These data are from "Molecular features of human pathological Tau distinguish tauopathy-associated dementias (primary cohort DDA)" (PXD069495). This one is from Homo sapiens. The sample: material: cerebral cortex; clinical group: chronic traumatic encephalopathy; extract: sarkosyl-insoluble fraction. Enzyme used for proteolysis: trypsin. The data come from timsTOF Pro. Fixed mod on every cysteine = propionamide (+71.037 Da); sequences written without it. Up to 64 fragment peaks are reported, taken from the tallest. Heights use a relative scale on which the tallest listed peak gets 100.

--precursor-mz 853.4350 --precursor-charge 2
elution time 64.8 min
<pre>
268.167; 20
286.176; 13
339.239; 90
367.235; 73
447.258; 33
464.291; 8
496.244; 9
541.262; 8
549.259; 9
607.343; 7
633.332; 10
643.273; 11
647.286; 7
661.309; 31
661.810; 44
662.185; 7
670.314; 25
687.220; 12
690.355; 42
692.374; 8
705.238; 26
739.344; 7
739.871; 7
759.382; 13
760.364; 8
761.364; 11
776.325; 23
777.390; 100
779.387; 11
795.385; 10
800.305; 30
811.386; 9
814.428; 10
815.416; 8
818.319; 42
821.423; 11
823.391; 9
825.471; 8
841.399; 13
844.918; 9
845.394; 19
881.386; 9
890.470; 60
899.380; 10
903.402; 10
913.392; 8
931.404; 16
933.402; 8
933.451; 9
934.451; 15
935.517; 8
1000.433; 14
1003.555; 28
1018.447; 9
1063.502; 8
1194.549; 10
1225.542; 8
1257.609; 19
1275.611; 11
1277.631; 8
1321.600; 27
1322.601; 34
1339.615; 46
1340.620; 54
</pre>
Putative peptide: ALT(-18.01)VPELTQQM(+15.99)FDSK
Confidence: 60%
Other candidates: something unlisted (prob. 40%)
Measured neutral mass: 1704.855 Da
Peaks accounted for: 268.167 = b3, 339.239 = a4, 367.235 = b4, 464.291 = b5, 496.244 = y4, 643.273 = y5, 661.309 = y11-18^2+, 661.810 = y11-17^2+, 670.314 = y11^2+, 761.364 = y13^2+, 821.423 = p-64^2+, 844.918 = p-17^2+, 881.386 = y7-18, 899.380 = y7, 935.517 = b9, 1000.433 = y8, 1225.542 = y10-17, 1275.611 = y11-64, 1321.600 = y11-18, 1322.601 = y11-17, 1339.615 = y11, 1340.620 = y11 isotope